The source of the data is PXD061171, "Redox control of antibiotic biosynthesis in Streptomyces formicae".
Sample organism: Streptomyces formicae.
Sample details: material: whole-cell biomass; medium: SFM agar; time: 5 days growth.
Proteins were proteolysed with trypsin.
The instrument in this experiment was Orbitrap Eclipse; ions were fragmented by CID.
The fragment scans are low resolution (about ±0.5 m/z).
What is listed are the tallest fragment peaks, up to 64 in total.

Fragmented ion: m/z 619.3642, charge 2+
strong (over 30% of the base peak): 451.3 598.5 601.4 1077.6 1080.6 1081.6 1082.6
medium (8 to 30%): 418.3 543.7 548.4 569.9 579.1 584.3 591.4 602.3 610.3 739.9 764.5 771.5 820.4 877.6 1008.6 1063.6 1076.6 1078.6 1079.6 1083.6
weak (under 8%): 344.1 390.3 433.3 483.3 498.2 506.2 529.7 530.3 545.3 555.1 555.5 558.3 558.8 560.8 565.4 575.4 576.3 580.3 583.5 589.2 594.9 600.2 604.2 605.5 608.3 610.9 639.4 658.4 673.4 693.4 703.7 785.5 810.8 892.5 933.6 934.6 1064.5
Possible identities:
* [TMTpro]-LFQALGER	99%
Modified residues: a TMTpro tag on the N-terminus | Calculated monoisotopic mass: 1236.7151 Da | Matched intensity: 21% | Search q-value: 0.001 | From protein: SHOCT domain-containing protein (KY5_2454, A0A291Q792) | Measured neutral mass: 1236.714 Da | Stretches of unproven order: none
Peak annotations: 610.3 p-H2O^2+ | 1063.6 b7 | 877.6 b5 | 820.4 y7 | 764.5 b4 | 418.3 b1 | 548.4 b2-NH3 | 565.4 b2 | 693.4 b3 | 934.6 b6 | 390.3 a1 | 545.3 y5 | 344.1 y3-NH3 | 673.4 y6 | 1064.5 b7 13C